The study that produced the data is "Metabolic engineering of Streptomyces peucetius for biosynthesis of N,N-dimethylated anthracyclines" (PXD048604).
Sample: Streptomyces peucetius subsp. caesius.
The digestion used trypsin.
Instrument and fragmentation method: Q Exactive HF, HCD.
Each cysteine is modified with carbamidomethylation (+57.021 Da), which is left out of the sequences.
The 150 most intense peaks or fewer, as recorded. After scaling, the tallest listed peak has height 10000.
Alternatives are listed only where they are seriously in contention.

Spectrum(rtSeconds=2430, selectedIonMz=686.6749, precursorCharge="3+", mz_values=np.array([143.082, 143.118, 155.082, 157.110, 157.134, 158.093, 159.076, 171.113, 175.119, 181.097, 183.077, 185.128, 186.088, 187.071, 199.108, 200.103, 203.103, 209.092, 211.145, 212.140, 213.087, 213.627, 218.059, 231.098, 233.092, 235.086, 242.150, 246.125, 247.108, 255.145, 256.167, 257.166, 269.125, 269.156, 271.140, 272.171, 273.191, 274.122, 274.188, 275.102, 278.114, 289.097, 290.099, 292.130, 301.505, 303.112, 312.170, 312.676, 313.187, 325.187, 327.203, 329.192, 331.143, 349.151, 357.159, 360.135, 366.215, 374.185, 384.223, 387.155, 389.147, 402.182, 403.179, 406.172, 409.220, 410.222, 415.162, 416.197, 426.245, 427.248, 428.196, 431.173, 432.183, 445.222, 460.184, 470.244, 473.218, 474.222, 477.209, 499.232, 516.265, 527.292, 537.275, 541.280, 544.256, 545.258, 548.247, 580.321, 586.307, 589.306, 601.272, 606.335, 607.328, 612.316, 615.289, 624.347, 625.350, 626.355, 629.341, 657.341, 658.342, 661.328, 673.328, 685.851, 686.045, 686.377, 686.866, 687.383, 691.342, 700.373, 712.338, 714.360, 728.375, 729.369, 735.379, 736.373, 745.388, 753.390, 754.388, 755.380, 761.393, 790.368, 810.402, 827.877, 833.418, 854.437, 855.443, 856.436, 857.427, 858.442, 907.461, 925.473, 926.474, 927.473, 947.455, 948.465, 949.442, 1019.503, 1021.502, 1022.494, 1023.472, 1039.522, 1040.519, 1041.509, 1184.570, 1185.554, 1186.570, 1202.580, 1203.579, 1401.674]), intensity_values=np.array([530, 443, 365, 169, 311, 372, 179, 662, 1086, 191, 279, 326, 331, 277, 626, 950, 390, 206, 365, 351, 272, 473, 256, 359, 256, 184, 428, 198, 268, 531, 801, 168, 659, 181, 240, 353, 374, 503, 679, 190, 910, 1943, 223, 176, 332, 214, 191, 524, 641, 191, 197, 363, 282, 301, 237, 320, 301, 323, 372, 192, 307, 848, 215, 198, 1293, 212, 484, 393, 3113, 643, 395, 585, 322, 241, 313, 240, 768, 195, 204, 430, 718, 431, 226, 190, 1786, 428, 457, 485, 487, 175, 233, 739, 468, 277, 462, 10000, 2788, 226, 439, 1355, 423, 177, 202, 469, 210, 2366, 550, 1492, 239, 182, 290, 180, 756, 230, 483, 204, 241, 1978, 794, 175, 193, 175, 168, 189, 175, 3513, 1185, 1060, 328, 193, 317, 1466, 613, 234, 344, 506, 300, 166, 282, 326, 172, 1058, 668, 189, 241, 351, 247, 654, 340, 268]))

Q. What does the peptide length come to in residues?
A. Residue count: 20.

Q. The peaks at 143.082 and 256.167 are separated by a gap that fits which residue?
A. The observed gap, 113.085, agrees with the residue mass of leucine or isoleucine (L/I), 113.084.

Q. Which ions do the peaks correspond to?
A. y6+ at 624.347, y8+ at 854.437, y4+ at 426.245, y6+ 13C at 625.350, y7+ at 753.390, internal CGA at 289.097, b6+ at 544.256, y9+ at 925.473, b7+ at 657.341, y4-NH3+ at 409.220, y8+ 13C at 855.443, y1+ at 175.119, b9+ at 856.436, y10+ at 1039.522, internal AQ at 200.103, internal YN at 278.114, internal ALCG at 402.182, b3+ at 256.167, y7+ 13C at 754.388, b5+ at 473.218, b8+ at 728.375, y6-H2O+ at 606.335, y10+ 13C at 1040.519, internal PT-CO at 171.113, y11+ at 1202.580, y4+ 13C at 427.248, internal IAQ at 313.187, internal PT at 199.108, y9+ 13C at 926.474, y2-NH3+ at 255.145, b2+ at 143.082, y6++ at 312.676, internal LC at 274.122, y7-H2O+ at 735.379, y4++ at 213.627, y6-NH3+ at 607.328, a7+ at 629.341, y5+ at 527.292, internal GAI at 242.150, b6+ 13C at 545.258, b7+ 13C at 658.342, b4+ at 416.197, internal TE-CO at 203.103, y1-NH3+ at 158.093, internal AIAQ at 384.223, internal PG at 155.082, y3+ at 329.192, internal TE at 231.098, y2+ at 272.171, y11-NH3+ at 1185.554, y11+ 13C at 1203.579, internal NA at 186.088, internal AL at 185.128, y10-NH3+ at 1022.494, y9-H2O+ at 907.461, internal AL-CO at 157.134, internal YNA at 349.151, internal LCG at 331.143, y10-H2O+ at 1021.502, internal TE-H2O at 213.087, y13+ at 1401.674, internal CG at 218.059, y11-H2O+ at 1184.570, a5+ at 445.222, y9+ 13C2 at 927.473, y6+ 13C2 at 626.355, internal CGA 13C at 290.099, y4-NH3+ 13C at 410.222, internal AQYN at 477.209, internal QYN at 406.172, internal LC-CO at 246.125, b5+ 13C at 474.222, internal PT-H2O at 181.097, y3-NH3+ at 312.170, internal QY at 292.130, y1-H2O+ at 157.110, b10+ at 1019.503

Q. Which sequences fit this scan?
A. AALCGAIAQYNATEPTPGPR (prob. 0.99)

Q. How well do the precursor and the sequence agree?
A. Error +1.4 ppm vs. calculated m/z 686.6740.

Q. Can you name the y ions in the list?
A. y1, y2, y3, y4, y5, y6, y7, y8, y9, y10, y11 and y13.

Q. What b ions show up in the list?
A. b2, b3, b4, b5, b6, b7, b8, b9 and b10.